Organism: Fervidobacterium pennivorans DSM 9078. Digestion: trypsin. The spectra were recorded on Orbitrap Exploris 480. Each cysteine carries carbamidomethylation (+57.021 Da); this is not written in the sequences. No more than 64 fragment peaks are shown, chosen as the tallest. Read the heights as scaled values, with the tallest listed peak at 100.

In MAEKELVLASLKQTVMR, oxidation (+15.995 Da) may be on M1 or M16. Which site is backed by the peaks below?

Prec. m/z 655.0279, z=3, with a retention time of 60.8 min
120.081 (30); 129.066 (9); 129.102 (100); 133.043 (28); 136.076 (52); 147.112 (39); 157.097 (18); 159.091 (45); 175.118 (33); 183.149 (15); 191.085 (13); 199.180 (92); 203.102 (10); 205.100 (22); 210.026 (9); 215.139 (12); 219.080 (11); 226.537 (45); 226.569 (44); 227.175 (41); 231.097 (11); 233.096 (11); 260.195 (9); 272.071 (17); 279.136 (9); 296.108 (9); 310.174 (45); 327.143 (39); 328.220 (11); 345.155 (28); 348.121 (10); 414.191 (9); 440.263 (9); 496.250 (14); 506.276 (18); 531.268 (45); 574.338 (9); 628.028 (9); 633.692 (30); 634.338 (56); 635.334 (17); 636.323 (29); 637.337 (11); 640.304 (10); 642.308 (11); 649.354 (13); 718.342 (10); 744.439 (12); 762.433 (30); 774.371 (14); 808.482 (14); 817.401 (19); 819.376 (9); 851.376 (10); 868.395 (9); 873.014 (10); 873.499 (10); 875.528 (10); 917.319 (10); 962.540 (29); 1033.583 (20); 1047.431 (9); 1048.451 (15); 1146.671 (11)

Compatible with y5 at 634.338, y6 at 762.433 and y8 at 962.540: M1. Not compatible: M16. The peptide is M(+15.99)AEKELVLASLKQTVMR, with the modification on M1.

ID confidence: almost certain
Ion assignments:
175.118 → y1
191.085 → a2
219.080 → b2
348.121 → b3
506.276 → y4
633.692 → precursor-CH4SO 3+
634.338 → y5
649.354 → precursor-NH3 3+
718.342 → b6
744.439 → y13 2+
762.433 → y6
808.482 → y14 2+
817.401 → b7
873.014 → y15 2+
875.528 → y7
962.540 → y8
1033.583 → y9
1146.671 → y10